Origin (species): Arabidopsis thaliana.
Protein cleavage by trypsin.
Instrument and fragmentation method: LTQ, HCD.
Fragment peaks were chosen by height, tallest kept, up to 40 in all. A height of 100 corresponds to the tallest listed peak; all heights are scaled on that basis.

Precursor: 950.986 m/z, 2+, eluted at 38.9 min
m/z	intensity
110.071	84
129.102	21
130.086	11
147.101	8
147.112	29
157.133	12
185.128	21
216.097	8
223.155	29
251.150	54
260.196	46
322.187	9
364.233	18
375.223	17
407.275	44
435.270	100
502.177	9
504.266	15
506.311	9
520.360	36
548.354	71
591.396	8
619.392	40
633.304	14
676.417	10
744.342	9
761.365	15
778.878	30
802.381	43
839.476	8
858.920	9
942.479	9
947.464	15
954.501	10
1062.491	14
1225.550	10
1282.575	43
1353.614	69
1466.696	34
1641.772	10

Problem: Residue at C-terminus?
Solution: It is lysine (K).

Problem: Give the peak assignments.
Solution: y1 147.11, y2 260.20, y3 375.22, y4 504.27, y5 633.30, y6 761.37, y8 947.46, y9 1062.49, y10 1225.55, y11 1282.58, y12 1353.61, y13 1466.70, y14 2+ 802.38, y15 2+ 858.92, b2 185.13, b4 435.27, b5 548.35, b6 619.39, b7 676.42, b8 839.48, b9 954.50, b15 1641.77, y1-H2O 129.10, y1-NH3 130.09, y6-NH3 744.34, a2 157.13, a4 407.28, a5 520.36, a6 591.40, parent-NH3 2+ 942.48, int. LH-CO 223.16, int. LH 251.15, int. HLA 322.19, int. LLH 364.23, int. QEED 502.18, Imm-H 110.07

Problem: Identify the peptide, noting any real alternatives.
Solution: ALLHLAGYDSVQEEDLK (confident, 99%)

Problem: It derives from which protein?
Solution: Transketolase-1, chloroplastic (TKL-1, Q8RWV0), residues 150 to 166.

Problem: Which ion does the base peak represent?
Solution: The identity of the m/z 435.270 peak is b4: the first 4 residues (ALLH), charge 1+.